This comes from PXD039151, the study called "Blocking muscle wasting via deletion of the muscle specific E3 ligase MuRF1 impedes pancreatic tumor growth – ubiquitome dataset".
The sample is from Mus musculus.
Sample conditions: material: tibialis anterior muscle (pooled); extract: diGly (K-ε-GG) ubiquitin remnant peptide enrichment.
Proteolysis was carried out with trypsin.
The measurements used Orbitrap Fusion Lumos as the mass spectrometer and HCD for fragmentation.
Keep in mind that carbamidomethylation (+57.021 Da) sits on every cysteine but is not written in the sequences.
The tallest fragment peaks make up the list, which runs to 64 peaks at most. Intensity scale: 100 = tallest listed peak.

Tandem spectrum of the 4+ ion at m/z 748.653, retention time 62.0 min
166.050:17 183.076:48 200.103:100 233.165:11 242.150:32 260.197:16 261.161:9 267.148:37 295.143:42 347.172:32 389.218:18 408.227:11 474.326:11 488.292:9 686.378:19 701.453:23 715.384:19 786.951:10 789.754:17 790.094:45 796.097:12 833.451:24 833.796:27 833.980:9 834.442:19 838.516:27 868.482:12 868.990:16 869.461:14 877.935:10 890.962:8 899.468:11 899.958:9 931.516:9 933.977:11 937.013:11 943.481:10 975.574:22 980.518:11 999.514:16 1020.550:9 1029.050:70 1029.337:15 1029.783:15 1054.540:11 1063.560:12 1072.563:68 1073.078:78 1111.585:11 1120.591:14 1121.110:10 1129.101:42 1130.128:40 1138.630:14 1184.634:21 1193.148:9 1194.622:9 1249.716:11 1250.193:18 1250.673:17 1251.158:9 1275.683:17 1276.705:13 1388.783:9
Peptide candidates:
1. AQFFLQLSPSHYALLHYHHGAVTLLK [confident]
Modified residues: none
Calculated mass: 2990.5919 Da
Explained intensity: 64%
Backbone bonds with an ion: 19 of 25
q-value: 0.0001
From protein: ER membrane protein complex subunit 1 (Emc1, Q8C7X2)
Precursor neutral mass: 2990.583 Da
Peak annotations:
166.050 17 n/a
183.076 48 b2-NH3+
200.103 100 b2+
233.165 11 internal FL-CO
242.150 32 internal LQ
260.197 16 y2+
261.161 9 internal FL
267.148 37 internal FF-CO
295.143 42 internal FF
347.172 32 b3+
389.218 18 internal FLQ
408.227 11 internal FFL
474.326 11 y4+
488.292 9 y9++
686.378 19 y18+++
701.453 23 y7+
715.384 19 y19+++
786.951 10 y14++
789.754 17 n/a
790.094 45 n/a
796.097 12 n/a
833.451 24 y22+++
833.796 27 n/a
833.980 9 n/a
834.442 19 n/a
838.516 27 y8+
868.482 12 y15++
868.990 16 y15++ isotope
869.461 14 n/a
877.935 10 n/a
890.962 8 n/a
899.468 11 n/a
899.958 9 n/a
931.516 9 y24+++
933.977 11 n/a
937.013 11 y16++
943.481 10 n/a
975.574 22 y9+
980.518 11 y17++
999.514 16 n/a
1020.550 9 y18-NH3++
1029.050 70 y18++
1029.337 15 n/a
1029.783 15 n/a
1054.540 11 n/a
1063.560 12 y19-H2O++
1072.563 68 y19++
1073.078 78 n/a
1111.585 11 n/a
1120.591 14 y20-NH3++
1121.110 10 n/a
1129.101 42 y20++
1130.128 40 n/a
1138.630 14 y10+
1184.634 21 y21-NH3++
1193.148 9 y21++
1194.622 9 n/a
1249.716 11 n/a
1250.193 18 n/a
1250.673 17 n/a
1251.158 9 n/a
1275.683 17 y11+
1276.705 13 n/a
1388.783 9 y12+